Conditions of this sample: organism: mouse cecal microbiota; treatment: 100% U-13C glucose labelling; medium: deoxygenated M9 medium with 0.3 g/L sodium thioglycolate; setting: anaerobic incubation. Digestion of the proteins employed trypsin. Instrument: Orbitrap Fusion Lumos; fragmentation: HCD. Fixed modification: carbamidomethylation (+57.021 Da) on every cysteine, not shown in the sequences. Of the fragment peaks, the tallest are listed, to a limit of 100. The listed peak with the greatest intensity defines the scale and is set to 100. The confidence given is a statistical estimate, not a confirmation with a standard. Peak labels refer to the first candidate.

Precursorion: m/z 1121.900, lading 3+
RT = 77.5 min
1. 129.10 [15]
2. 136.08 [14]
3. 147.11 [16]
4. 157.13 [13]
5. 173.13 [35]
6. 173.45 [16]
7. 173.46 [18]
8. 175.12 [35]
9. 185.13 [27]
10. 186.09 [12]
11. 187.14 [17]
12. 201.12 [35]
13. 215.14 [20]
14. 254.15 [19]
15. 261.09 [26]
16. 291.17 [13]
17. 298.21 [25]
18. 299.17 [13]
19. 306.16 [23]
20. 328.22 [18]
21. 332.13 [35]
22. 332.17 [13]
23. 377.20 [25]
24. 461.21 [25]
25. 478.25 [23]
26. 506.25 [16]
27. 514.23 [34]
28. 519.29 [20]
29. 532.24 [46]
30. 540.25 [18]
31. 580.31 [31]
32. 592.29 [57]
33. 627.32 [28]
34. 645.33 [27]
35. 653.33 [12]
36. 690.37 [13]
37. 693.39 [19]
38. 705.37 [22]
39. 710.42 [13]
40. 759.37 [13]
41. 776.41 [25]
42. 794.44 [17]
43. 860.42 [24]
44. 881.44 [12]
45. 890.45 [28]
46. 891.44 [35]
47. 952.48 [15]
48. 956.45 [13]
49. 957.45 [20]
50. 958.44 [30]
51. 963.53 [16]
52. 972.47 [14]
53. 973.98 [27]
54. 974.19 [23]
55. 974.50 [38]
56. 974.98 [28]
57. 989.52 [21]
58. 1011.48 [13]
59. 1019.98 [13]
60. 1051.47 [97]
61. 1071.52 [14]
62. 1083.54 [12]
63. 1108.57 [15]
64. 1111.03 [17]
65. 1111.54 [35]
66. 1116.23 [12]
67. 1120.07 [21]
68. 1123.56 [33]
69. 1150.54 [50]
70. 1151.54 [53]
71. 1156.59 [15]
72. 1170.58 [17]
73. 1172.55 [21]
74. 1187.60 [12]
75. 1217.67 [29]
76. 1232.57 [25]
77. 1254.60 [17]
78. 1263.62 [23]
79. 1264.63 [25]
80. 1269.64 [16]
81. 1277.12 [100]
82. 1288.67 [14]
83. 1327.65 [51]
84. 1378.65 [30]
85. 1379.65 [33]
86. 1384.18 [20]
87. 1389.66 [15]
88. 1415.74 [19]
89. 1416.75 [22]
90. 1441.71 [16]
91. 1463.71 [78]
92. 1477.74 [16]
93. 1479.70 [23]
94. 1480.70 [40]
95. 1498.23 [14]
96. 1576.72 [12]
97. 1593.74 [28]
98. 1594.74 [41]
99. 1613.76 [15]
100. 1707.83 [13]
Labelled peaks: 129.10 y1-H2O | 136.08 immonium Y | 147.11 y1 | 157.13 a2 | 173.13 y3^2 | 185.13 b2 | 298.21 b3 | 328.22 y3-NH3 | 580.31 b6-NH3 | 693.39 b7-NH3 | 710.42 b7 | 794.44 b8-NH3 | 881.44 y8 | 1116.23 p-NH3^3 | 1277.12 y22^2 | 1327.65 y23^2 | 1384.18 y24^2 | 1498.23 y26^2
First choice: LALANNLTPIFCVGEVLEERENGSYNDVVK
Conf.: fairly high
Other possibilities: none in contention
Modifications: only the fixed ones
Elemental formula: C147H235N39O49S
Monoisotopic mass: 3362.6817 Da
Matched intensity: 18%
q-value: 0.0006
Measured neutral mass: 3362.678 Da
Order not fixed by the main ion series: L1-A2, P9-N22, G23-D27